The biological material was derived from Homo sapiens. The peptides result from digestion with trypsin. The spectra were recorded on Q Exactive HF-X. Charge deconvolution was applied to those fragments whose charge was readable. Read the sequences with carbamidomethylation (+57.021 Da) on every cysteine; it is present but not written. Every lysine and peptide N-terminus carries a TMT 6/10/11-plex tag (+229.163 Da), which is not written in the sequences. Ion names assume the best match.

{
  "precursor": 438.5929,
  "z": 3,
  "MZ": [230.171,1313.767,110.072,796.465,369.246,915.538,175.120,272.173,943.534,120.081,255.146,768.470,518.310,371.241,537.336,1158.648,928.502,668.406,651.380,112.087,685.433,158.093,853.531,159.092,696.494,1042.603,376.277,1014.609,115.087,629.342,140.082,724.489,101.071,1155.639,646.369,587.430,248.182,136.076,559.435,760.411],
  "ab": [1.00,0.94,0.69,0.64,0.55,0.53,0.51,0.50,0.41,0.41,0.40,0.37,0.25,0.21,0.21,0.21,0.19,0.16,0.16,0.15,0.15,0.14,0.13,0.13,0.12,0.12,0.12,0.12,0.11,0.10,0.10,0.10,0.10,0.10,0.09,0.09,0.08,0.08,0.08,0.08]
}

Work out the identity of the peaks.
m/z 175.120: y1
m/z 272.173: y2
m/z 371.241: y3
m/z 518.310: y4
m/z 646.369: y5
m/z 760.411: y6
m/z 928.502: y8
m/z 668.406: b4
m/z 796.465: b5
m/z 943.534: b6
m/z 1042.603: b7
m/z 158.093: y1-NH3
m/z 255.146: y2-NH3
m/z 629.342: y5-NH3
m/z 537.336: b3-NH3
m/z 651.380: b4-NH3
m/z 768.470: a5
m/z 915.538: a6
m/z 1014.609: a7
m/z 1313.767: precursor
m/z 101.071: Q immonium
m/z 112.087: R-NH3 immonium
m/z 120.081: F immonium
m/z 230.171: cleaved tag

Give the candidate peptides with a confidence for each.
  RPANQFVPR (prob. 0.99)

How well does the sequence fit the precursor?
The error is +0.1 ppm relative to the theoretical m/z of 438.5928.

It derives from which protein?
Casein kinase II subunit beta (CSNK2B, P67870), residues 178 to 186.

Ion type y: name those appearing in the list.
y1, y2, y3, y4, y5, y6 and y8.

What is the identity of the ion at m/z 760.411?
At m/z 760.411 the ion is y6, which denotes the last 6 residues (NQFVPR), charge 1+.